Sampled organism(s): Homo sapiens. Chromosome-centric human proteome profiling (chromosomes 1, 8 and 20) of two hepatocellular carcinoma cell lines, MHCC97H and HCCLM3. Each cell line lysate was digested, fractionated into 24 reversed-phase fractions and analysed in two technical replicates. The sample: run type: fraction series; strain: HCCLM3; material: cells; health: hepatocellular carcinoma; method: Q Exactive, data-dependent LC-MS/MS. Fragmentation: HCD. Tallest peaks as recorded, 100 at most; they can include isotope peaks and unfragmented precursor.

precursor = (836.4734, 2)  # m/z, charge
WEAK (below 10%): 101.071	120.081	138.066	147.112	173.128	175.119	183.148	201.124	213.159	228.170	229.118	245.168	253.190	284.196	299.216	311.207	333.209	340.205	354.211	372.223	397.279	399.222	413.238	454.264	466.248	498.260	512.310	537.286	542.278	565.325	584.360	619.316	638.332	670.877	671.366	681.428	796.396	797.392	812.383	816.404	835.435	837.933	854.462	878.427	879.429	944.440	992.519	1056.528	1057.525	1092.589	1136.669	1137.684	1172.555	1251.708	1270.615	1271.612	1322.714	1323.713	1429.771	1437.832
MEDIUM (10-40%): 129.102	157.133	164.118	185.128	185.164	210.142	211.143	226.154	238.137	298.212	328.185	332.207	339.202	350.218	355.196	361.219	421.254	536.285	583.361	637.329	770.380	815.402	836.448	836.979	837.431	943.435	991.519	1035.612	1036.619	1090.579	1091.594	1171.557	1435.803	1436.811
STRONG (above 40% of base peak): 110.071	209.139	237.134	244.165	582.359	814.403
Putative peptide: HVLADTPSGLVPLQPK [very high, 99%]
Chemical formula: C76H126N20O22
Calculated mass: 1670.9356 Da
Mass error: -2.0 ppm
Matched intensity: 65%
Backbone bonds with an ion: 11 of 15
Observed mass: 1670.932 Da
Residues the ladder does not order: H1-V2, P7-G9, P12-L13
Marked peaks: imm Q 101.07, imm H 110.07, y1-H2O 129.10, y1 147.11, int. LA-CO 157.13, int. PL-CO 183.15, int. LA 185.13, int. VL-CO 185.16, a2 209.14, a2 iso1 210.14, int. PL 211.14, int. VL 213.16, y2-H2O 226.15, b2 237.13, b2 iso1 238.14, y2 244.17, y2 iso1 245.17, int. VLA 284.20, b3-H2O 332.21, b3-H2O iso1 333.21, int. PLQ 339.20, int. PLQ iso1 340.21, b3 350.22, y3-H2O 354.21, y3-NH3 355.20, y3 372.22, int. VLAD 399.22, b4 421.25, int. PSGLV 454.26, b5 536.29, b5 iso1 537.29, y5-NH3 565.33, y5 582.36, y5 iso1 583.36, y5 iso2 584.36, b6-H2O 619.32, b6 637.33, b6 iso1 638.33, y6 681.43, b9 878.43, b9 iso1 879.43, b10 991.52, b10 iso1 992.52, y10 1035.61, y10 iso1 1036.62, b11 1090.58, y11 1136.67, y12 1251.71, y13 1322.71, y13 iso1 1323.71, y14 1435.80, y14 iso1 1436.81